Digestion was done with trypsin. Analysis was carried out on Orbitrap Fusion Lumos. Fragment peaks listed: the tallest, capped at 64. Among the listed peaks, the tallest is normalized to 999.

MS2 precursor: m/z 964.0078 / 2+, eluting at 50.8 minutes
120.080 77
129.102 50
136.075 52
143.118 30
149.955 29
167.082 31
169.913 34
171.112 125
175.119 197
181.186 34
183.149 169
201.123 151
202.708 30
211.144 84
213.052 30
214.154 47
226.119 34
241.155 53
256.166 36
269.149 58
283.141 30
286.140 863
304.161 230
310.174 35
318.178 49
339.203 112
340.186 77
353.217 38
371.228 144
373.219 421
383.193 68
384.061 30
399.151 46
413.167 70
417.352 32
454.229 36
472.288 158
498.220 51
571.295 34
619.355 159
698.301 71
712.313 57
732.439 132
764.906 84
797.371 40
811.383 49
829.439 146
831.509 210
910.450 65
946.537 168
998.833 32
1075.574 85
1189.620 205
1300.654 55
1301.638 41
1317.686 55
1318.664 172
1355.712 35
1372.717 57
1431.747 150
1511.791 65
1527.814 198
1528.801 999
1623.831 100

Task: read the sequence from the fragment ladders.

Precursor neutral mass is 1926.001 Da (m/z 964.0078, charge state 2+).

y ladder from the C-terminus, baseline water + proton = 19.018:
y1 175.119: +156.101 = R
y3 373.219: +198.100 = a gap that fits P + T (order open)
y4 472.288: +99.069 = V
y5 619.355: +147.067 = F
y6 732.439: +113.084 = L/I
y7 831.509: +99.070 = V
y8 946.537: +115.028 = D
y9 1075.574: +129.037 = E
y10 1189.620: +114.046 = N
y11 1318.664: +129.044 = perhaps E
y12 1431.747: +113.083 = L/I
y13 1528.801: +97.054 = P
From the final y ion to the whole peptide (MH+): 398.21 = an open gap

b series read N-terminus first; origin at a proton (1.007):
b2 171.112: +170.105 = a gap that fits A + V, or G + L/I (order open)
b3 286.140: +115.028 = D

Joining the ladders at b 286.140 and y 1528.801: 113.07 = L/I

The steps fix (170.105 Da)DLPL(129.044 Da)NEDVLFV(198.100 Da)R, where a mass stands for residues that they leave open. Read L as L or I.

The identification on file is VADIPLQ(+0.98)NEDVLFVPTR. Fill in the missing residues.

VA weighs 170.106, for the gap of 170.105.
Q(+0.98) weighs 129.043, for the gap of 129.044.
PT weighs 198.100, for the gap of 198.100.
Total: 1926.010 Da calculated, 1926.001 Da from the precursor.

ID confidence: 0.98
Annotation: 175.119 = y1+, 373.219 = y3+, 472.288 = y4+, 619.355 = y5+, 732.439 = y6+, 831.509 = y7+, 946.537 = y8+, 1075.574 = y9+, 1189.620 = y10+, 1318.664 = y11+, 1431.747 = y12+, 1528.801 = y13+, 764.906 = y13++, 171.112 = b2+, 286.140 = b3+, 1300.654 = y11-H2O+, 1301.638 = y11-NH3+, 143.118 = a2+, 183.149 = IP-CO internal, 211.144 = IP internal, 340.186 = PLQ(+0.98) internal, 454.229 = PLQ(+0.98)N internal, 698.301 = PLQ(+0.98)NED internal, 120.080 = F immonium